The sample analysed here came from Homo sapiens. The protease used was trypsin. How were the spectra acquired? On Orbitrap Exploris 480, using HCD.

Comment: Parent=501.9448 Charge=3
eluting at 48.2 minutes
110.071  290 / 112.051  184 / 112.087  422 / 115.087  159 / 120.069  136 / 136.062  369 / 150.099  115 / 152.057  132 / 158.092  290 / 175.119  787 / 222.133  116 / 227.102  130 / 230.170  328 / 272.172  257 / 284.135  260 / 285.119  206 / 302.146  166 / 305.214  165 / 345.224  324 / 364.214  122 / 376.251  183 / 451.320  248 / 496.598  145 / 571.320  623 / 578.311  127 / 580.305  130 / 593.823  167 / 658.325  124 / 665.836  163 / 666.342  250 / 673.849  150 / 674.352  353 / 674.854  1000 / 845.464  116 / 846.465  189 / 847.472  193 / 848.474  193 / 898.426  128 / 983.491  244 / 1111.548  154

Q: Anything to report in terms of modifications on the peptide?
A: Yes - a TMTpro tag on the N-terminus.

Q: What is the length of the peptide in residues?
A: It contains 11 residues.

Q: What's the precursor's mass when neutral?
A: A neutral mass of 1502.813 Da follows from (m/z − 1.00728) × 3.

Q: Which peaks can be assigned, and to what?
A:
112.087 imm. R-NH3
158.092 y1-NH3
175.119 y1
305.214 intact tag
345.224 y3
364.214 y6++
376.251 b1
571.320 y5
580.305 b8++
983.491 y9-NH3
1111.548 y10-NH3

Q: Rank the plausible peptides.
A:
  [TMTpro]-AQGSERPELGR - secure

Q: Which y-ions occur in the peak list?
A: y1, y3, y5 and y6.

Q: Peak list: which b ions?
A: b1 and b8.

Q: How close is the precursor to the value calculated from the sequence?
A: That is an error of 0.0 ppm, since the calculated m/z is 501.9448.